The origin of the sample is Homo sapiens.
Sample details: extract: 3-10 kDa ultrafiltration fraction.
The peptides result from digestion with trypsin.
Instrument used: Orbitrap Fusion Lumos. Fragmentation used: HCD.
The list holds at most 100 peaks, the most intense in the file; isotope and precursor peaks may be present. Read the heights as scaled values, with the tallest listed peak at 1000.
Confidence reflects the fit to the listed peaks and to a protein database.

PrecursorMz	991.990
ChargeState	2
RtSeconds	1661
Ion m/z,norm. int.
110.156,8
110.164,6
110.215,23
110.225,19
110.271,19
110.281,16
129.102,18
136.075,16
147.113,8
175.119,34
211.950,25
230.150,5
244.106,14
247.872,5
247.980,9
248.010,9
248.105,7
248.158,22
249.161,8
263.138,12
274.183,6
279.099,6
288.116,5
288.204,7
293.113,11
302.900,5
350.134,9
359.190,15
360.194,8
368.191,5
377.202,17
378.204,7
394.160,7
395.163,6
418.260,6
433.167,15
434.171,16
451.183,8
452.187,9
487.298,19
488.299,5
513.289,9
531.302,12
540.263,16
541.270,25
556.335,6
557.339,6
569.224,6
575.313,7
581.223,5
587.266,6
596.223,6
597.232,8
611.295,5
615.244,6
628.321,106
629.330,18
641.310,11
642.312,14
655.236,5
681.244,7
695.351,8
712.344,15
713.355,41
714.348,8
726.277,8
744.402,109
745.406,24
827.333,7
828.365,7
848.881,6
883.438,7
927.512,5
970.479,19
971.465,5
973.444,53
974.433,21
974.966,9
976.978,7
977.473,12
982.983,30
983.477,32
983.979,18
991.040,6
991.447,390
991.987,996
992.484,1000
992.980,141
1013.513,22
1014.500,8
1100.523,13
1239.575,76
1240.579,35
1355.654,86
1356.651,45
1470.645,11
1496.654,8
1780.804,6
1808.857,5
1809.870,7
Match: GWLRDPSASPGDAGEQAIR, firm, 99%
Mods: none | Chemical formula: C84H131N27O29 | Monoisotopic mass: 1981.9606 Da | Matched intensity: 71% | Cleavages seen: 9 of 18 | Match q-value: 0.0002 | Protein's organism: Homo sapiens | Order not shown by the fragments: G1-W2, L3-R4, P6-A8, P10-D12, A13-E15, Q16-A17
Ions assigned: {"175.119": "y1", "244.106": "b2", "288.204": "y2", "487.298": "y4", "488.299": "y4+i", "513.289": "b4", "611.295": "b5-NH3", "628.321": "b5", "629.330": "b5+i", "744.402": "y7", "745.406": "y7+i", "883.438": "b8", "970.479": "b9", "982.983": "precursor-H2O^2", "983.477": "precursor-H2O^2+i", "983.979": "precursor-H2O^2+2i", "991.987": "precursor^2", "992.484": "precursor^2+i", "992.980": "precursor^2+2i", "1013.513": "y10", "1100.523": "y11", "1239.575": "b12", "1240.579": "b12+i", "1355.654": "y14", "1356.651": "y14+i", "1496.654": "b15", "1808.857": "b18", "1809.870": "b18+i"}